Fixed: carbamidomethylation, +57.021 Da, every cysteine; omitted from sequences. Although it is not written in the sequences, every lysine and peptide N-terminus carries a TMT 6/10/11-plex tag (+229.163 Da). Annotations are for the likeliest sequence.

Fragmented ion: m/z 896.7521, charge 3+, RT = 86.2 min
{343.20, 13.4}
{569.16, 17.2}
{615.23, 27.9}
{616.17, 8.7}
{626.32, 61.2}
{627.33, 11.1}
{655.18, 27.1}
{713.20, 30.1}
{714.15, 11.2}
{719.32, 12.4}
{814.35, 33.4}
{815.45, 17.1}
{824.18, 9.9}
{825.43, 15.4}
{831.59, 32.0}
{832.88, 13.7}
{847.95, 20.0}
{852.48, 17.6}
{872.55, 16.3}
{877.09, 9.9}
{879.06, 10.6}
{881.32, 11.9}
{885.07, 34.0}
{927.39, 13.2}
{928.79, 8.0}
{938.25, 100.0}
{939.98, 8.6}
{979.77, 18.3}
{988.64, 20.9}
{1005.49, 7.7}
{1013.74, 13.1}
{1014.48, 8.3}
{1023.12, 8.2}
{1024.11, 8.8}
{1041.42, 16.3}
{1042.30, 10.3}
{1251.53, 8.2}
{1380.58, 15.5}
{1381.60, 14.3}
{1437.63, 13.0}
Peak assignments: {"y3": 343.20, "y5": 569.16, "y7": 713.20, "y8": 814.35, "y9": 927.39, "y10": 1041.42, "y13++": 655.18, "y14": 1437.63, "b3": 615.23, "b9": 1380.58, "b12++": 824.18, "b13++": 881.32, "b14++": 938.25, "b13-H2O++": 872.55, "b14-H2O++": 928.79, "b16-H2O++": 1023.12, "y6 or y12++": 626.32, "y12 or b8": 1251.53, "b3 M+1": 616.17, "y7 M+1": 714.15, "y8 M+1": 815.45, "y10 M+1": 1042.30, "b9 M+1": 1381.60}
Peptide: AQWPQS[Phospho]EDEGPLNLTSGPEPAR
Certainty: 99%
Modifications: phosphorylation on S6
Molecular formula: C110[13C]4H176N30[15N]O42P
Error: -3.2 ppm
Share of listed intensity explained: 65%
Protein: Protein Wiz (WIZ, O95785)
Position in protein: 1020-1041
Stretches of unproven order: A1-W3, P4-D8, G10-L12, S16-G17, P18-E19, P20-R22

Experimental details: Origin (species): Homo sapiens. The sample: strain: HEK293T; material: cells; extract: phosphopeptide enrichment (Fe-NTA); fraction: 4. The peptides result from digestion with trypsin. Mass spectrometer Orbitrap Fusion Lumos, fragmentation CID. Fragments were measured at unit resolution, so match them within 0.5 m/z.